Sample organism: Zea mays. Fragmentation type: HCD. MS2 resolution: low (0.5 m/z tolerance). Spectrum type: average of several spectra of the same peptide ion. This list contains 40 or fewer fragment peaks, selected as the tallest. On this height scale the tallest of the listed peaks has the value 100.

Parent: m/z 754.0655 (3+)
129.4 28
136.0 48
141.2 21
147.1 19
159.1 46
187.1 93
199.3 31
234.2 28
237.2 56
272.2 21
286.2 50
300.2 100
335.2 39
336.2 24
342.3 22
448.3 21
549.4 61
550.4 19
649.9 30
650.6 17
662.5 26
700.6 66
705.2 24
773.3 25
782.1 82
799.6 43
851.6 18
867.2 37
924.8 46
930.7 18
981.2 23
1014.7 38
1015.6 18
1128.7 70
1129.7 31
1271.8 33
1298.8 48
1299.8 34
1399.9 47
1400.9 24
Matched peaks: y1+ (147.1), y2+ (234.2), y3+ (335.2), y4+ (448.3), y5+ (549.4), y6+ (662.5), y7+ (799.6), y9+ (1014.7), y10+ (1128.7), y12+ (1298.8), y12++ (649.9), y13+ (1399.9), y13++ (700.6), y14++ (782.1), y16++ (867.2), y17++ (924.8), y18++ (981.2), b2+ (187.1), b3+ (300.2), y14-H2O++ (773.3), a2+ (159.1), a3+ (272.2), immonium Y (136.0), y5+ isotope (550.4), y9+ isotope (1015.6), y10+ isotope (1129.7), y12+ isotope (1299.8), y13+ isotope (1400.9)
Rank 1: GELLDGLYTGINSQHITLTSK (confidence 99%)
Formula: C99H162N26O34
Bond coverage: 16 of 20